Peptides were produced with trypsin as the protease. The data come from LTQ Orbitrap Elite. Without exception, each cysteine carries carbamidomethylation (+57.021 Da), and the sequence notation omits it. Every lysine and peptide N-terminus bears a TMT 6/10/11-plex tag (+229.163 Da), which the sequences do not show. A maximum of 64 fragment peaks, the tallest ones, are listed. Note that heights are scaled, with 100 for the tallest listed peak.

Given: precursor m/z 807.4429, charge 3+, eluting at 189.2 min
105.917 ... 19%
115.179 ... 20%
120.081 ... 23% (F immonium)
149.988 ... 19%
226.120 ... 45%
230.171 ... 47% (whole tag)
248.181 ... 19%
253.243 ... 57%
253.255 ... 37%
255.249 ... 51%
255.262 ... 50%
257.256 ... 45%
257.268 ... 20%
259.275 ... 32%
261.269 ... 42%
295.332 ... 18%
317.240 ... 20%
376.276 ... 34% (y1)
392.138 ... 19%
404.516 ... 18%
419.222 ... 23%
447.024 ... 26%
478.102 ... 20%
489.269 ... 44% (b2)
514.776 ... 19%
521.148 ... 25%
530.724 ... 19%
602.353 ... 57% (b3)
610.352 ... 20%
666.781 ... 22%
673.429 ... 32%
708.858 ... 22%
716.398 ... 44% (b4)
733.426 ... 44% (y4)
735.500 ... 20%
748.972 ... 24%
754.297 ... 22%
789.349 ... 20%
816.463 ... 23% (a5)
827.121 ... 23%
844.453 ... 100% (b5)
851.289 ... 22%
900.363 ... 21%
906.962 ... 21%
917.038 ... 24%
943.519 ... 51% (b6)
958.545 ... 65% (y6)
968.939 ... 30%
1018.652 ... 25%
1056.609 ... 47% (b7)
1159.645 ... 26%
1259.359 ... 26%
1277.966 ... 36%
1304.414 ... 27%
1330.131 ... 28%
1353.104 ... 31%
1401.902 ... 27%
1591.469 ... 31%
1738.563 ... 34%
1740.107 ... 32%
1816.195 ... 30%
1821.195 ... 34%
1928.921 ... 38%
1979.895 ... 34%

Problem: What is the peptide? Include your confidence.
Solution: QMLNQVIQMFPQIEDK, very high

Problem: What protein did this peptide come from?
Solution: All-trans-retinol 13,14-reductase (MGAL_10B015288, A0A8B6GB47), residues 72 to 87.

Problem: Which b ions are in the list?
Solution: b2, b3, b4, b5, b6 and b7.